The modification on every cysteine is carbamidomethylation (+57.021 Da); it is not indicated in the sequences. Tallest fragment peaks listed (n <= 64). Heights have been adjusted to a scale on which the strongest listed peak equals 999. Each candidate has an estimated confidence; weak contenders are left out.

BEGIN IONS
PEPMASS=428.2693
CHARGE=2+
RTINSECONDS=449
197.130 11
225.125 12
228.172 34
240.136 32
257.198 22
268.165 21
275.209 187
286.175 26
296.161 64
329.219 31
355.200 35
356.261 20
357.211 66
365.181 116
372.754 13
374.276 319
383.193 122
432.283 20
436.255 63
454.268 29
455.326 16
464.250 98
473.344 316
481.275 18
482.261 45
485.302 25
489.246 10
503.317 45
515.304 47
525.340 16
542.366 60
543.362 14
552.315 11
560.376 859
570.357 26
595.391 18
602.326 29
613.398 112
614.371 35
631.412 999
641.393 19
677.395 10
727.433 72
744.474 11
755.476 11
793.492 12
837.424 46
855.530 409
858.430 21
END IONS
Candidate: E[-18.0106]IASVVKK (confidence 0.90)
Molecular formula: C39H70N10O11
Calculated mass: 854.5226 Da
Bond coverage: 6 of 7
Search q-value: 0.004
Protein: Aspartate aminotransferase, mitochondrial (Got2, P05202)
Protein positions: 228-235
Protein's organism: Mus musculus
Measured neutral mass: 854.524 Da
Residues whose order the peaks leave open: none
Matched peaks: y2 at 275.209; y3 at 374.276; y4 at 473.344; y5 at 560.376; y6 at 631.412; y7^2 at 372.754; b2 at 225.125; b3 at 296.161; b4 at 383.193; b5 at 482.261; y2-H2O at 257.198; y5-H2O at 542.366; y6-H2O at 613.398; b4-H2O at 365.181; b5-H2O at 464.250; a2 at 197.130; a3 at 268.165; a4 at 355.200; a5 at 454.268; precursor at 855.530; internal-VK at 228.172; internal-SVV at 286.175; internal-ASVV at 357.211

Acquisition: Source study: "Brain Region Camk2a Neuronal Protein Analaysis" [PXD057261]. The material is from Mus musculus. Protease: trypsin. Instrument = timsTOF Pro.